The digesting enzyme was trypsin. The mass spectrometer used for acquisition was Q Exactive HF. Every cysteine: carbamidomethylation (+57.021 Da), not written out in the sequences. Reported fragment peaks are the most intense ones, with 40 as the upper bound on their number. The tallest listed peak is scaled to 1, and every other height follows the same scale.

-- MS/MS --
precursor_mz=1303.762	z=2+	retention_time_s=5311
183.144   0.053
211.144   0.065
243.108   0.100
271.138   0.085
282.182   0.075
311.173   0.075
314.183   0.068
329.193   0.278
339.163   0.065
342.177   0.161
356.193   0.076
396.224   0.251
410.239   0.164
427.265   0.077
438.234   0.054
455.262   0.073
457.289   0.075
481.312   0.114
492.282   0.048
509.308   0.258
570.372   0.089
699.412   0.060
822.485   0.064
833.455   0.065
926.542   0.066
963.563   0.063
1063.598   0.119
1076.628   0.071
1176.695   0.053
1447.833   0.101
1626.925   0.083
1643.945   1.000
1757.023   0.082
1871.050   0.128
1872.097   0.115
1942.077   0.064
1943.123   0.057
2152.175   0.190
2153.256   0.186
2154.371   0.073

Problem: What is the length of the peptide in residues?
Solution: Number of residues: 25.

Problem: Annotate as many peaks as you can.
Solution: LP internal at 211.144, GNA internal at 243.108, b3 at 271.138, ALP internal at 282.182, a4 at 314.183, y3 at 329.193, b4 at 342.177, GNAL internal at 356.193, NALP internal at 396.224, a5 at 427.265, b5-17 at 438.234, b5 at 455.262, y4 at 457.289, PLANI internal at 509.308, y5 at 570.372, y6 at 699.412, y15^2+ at 822.485, b9-17 at 833.455, y8 at 926.542, b10 at 963.563, y9 at 1063.598, y20^2+ at 1076.628, y10 at 1176.695, y13 at 1447.833, y15-17 at 1626.925, y15 at 1643.945, y16 at 1757.023

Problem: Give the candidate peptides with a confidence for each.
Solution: {"VGNALPLANIPVGTLIHNIELKPGR": "very high, 99%"}

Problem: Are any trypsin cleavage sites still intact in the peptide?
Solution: It has none.

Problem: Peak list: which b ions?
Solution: b3, b4, b5 and b10.

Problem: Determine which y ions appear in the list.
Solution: y3, y4, y5, y6, y8, y9, y10, y13, y15, y16 and y20.

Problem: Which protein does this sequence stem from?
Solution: Large ribosomal subunit protein uL2 (rplB, Q97SV2), residues 126 to 150.